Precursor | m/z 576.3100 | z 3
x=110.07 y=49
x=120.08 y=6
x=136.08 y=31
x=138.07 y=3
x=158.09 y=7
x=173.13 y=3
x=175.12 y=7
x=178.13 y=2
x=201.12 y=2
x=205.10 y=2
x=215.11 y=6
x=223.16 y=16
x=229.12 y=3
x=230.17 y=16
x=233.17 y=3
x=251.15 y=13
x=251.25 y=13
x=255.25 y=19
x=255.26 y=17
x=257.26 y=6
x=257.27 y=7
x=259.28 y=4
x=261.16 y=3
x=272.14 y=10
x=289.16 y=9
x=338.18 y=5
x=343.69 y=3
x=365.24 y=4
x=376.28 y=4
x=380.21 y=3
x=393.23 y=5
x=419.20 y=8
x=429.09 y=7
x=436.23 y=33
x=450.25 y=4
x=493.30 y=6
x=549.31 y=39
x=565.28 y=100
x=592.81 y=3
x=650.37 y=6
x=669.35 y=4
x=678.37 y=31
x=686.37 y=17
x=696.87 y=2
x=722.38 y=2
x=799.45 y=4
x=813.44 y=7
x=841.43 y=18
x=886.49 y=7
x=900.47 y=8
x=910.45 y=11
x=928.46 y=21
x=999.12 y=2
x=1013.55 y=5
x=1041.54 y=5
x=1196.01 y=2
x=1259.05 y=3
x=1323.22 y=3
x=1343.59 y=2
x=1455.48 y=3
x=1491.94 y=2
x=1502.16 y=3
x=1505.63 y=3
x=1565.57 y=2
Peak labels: 175.12 y1, 289.16 y3, 436.23 y4, 549.31 y5, 686.37 y6, 343.69 y6++, 799.45 y7, 886.49 y8, 393.23 b1, 450.25 b2, 565.28 b3, 678.37 b4, 841.43 b5, 928.46 b6, 1041.54 b7, 158.09 y1-NH3, 215.11 y2-NH3, 272.14 y3-NH3, 419.20 y4-NH3, 669.35 y6-NH3, 910.45 b6-H2O, 365.24 a1, 650.37 a4, 813.44 a5, 900.47 a6, 1013.55 a7, 173.13 int(SL-CO), 201.12 int(SL), 205.10 int(FG), 223.16 int(LH-CO), 229.12 int(DI), 233.17 int(IF-CO), 251.15 int(LH), 261.16 int(IF), 338.18 int(SLH), 110.07 immonium H, 120.08 immonium F, 136.08 immonium Y, 230.17 intact tag
Suggested sequence: [TMT6plex]-YGDIYSLHIFGGR
Chance of being right: 0.99
Modifications: a TMT 6/10/11-plex tag on the N-terminus; Formula: C78[13C]4H120N19[15N]O21; Calculated monoisotopic mass: 1725.9041 Da; Precursor mass error: +2.3 ppm; Matched intensity: 81%; Backbone bonds with an ion: 11 of 12; Taxon: Cyprinodon variegatus; Observed mass: 1725.908 Da; Residues whose order the peaks leave open: none

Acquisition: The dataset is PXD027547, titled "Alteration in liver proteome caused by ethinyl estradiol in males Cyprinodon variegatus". The sample is from Cyprinodon variegatus. Conditions of this sample: run type: fraction series; material: liver; sex: male; TMT mix: 5 ethinyl estradiol 100 ng/L pools and 5 solvent control (DMSO) pools; time: 7 days exposure. For digestion, trypsin was used. Run on LTQ Orbitrap Elite.